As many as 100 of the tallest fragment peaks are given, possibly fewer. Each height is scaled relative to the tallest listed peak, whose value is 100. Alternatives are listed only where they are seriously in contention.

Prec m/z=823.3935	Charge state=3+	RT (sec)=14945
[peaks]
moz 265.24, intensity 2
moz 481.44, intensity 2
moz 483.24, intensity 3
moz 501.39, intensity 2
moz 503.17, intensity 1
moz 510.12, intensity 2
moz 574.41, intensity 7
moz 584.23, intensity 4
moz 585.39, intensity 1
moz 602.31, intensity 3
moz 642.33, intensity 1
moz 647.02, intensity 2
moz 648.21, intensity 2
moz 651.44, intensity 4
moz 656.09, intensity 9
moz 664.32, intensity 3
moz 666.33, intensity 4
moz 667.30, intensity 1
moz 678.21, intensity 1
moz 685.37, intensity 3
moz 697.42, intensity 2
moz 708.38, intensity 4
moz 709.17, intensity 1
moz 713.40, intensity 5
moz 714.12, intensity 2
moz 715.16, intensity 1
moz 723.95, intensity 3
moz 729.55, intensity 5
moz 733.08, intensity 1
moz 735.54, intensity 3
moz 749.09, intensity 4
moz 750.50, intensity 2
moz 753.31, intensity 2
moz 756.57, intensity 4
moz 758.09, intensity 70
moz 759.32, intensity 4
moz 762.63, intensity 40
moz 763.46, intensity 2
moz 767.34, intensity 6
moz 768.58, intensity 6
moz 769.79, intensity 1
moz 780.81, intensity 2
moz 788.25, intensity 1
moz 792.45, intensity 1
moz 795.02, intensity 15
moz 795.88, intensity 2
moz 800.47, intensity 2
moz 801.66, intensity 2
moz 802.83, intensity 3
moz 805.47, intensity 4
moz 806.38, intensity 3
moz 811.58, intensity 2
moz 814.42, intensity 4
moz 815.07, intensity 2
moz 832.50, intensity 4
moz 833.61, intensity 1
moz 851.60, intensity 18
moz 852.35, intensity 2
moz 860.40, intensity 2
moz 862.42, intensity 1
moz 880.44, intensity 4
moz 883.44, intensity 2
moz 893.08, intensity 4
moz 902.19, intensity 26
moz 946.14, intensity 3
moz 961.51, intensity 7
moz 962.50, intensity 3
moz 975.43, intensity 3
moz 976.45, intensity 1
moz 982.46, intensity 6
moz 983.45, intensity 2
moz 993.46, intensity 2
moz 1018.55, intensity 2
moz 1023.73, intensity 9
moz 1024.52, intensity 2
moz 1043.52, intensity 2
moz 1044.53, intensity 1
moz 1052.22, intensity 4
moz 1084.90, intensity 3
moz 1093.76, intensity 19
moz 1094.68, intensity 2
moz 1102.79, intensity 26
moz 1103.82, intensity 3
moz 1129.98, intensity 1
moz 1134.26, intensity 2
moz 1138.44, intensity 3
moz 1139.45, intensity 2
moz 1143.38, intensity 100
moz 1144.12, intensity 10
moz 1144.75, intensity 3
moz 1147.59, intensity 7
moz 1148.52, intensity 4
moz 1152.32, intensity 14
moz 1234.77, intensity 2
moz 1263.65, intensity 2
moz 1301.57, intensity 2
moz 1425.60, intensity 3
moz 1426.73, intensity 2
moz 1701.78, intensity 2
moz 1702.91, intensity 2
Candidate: (tmt)-LIDNFEGEYDYITNEGTVF
P(correct): 90%
Next best: none
Modified residues: a TMT 6/10/11-plex tag on the N-terminus; Elemental formula: C110[13C]4H163N22[15N]O38; Error: -1.9 ppm; Share of listed intensity explained: 51%; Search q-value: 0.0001; Source protein: Prolyl endopeptidase (Prep, O70196); Residues: 282-300; Order taken from the database: L1-N4, G7-E8, N14-E15
Ions assigned: 666.33 (y6), 767.34 (y7), 880.44 (y8), 1043.52 (y9), 685.37 (b4), 832.50 (b5), 961.51 (b6), 1147.59 (b8), 656.09 (b9 2+), 1425.60 (b10), 713.40 (b10 2+), 795.02 (b11 2+), 851.60 (b12 2+), 902.19 (b13 2+), 1023.73 (b15 2+), 1052.22 (b16 2+), 1102.79 (b17 2+), 1152.32 (b18 2+), 648.21 (y6-H2O), 814.42 (b5-H2O), 1093.76 (b17-H2O 2+), 1143.38 (b18-H2O 2+), 667.30 (y6 isotope), 833.61 (b5 isotope), 962.50 (b6 isotope), 1044.53 (y9 isotope), 1148.52 (b8 isotope), 1426.73 (b10 isotope)

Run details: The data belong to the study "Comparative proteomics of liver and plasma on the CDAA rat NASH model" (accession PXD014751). The sample was taken from Rattus norvegicus. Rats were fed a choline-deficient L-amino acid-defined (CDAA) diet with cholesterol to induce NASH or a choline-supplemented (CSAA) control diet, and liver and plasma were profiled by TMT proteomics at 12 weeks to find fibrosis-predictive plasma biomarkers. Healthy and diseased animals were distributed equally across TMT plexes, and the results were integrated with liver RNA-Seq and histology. Recorded for this sample: strain: Han Wistar (RjHan:WI); time: 12 weeks on diet; diet: CDAA and CSAA animals mixed in one TMT plex. The proteins were cleaved with trypsin. The instrument in this experiment was Orbitrap Fusion Lumos; ions were fragmented by CID. Fragment tolerance: 0.5 m/z.